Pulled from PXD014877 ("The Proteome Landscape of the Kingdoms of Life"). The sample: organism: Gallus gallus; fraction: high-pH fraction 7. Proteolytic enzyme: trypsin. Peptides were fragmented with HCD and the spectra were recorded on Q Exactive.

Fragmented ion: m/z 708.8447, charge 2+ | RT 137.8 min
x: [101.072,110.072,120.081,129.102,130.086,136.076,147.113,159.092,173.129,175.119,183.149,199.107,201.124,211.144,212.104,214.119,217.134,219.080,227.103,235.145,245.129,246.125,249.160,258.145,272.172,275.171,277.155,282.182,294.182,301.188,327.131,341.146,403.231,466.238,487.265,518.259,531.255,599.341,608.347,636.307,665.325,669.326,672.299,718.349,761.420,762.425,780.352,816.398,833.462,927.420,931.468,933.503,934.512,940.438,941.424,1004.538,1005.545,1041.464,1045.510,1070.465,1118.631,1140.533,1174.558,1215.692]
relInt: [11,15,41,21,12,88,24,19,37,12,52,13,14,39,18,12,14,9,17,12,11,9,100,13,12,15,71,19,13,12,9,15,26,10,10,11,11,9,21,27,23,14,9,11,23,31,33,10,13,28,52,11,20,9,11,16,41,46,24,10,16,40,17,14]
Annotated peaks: 147.113 [y1+] | 275.171 [y2+] | 403.231 [y4+] | 518.259 [y5+] | 665.325 [y6+] | 780.352 [y7+] | 927.420 [y8+] | 1041.464 [y9+] | 1140.533 [y10+] | 277.155 [b2+] | 129.102 [y1-H2O+] | 130.086 [y1-NH3+] | 258.145 [y2-NH3+] | 249.160 [a2+] | 214.119 [internal VN] | 101.072 [immonium Q] | 120.081 [immonium F] | 136.076 [immonium Y]
Top candidate: LYVNFDFDGAQK (99%)
Monoisotopic mass: 1415.6721 Da; Error: +1.9 ppm; Share of listed intensity explained: 43%; Bonds covered: 9 of 11; Precursor neutral mass: 1415.675 Da; Peptide ends: one end was not made by the enzyme; Order not shown by the fragments: L1-Y2, G9-A10